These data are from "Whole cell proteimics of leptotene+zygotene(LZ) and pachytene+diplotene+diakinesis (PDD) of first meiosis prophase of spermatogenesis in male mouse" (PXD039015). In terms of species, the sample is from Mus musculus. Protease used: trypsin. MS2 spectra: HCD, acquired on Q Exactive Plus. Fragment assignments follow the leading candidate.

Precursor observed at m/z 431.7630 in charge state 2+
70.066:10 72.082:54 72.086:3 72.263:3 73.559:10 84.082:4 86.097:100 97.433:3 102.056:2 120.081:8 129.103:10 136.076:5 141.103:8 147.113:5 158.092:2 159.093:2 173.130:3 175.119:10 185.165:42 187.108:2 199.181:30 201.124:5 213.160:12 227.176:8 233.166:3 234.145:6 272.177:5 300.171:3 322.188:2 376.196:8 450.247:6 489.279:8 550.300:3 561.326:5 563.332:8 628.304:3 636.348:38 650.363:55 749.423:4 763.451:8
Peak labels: y1 +R at 175.119, y2 +F at 322.188, y3 +Q at 450.247, y4 +L at 563.332, y5 +S at 650.363, y6 +L at 763.451, b2 +VL at 213.160, y1-NH3 at 158.092, a2 at 185.165, internal-LS-CO at 173.130, internal-LS at 201.124, immonium V at 72.082, immonium L/I at 86.097, immonium F at 120.081
Proposed sequence: VLSLQFR (secure)
Backbone bonds with an ion: 6 of 6; Protein: Tyrosine-protein phosphatase non-receptor type 23 (Ptpn23, Q6PB44); Location: 1389-1395; Residues whose order the peaks leave open: none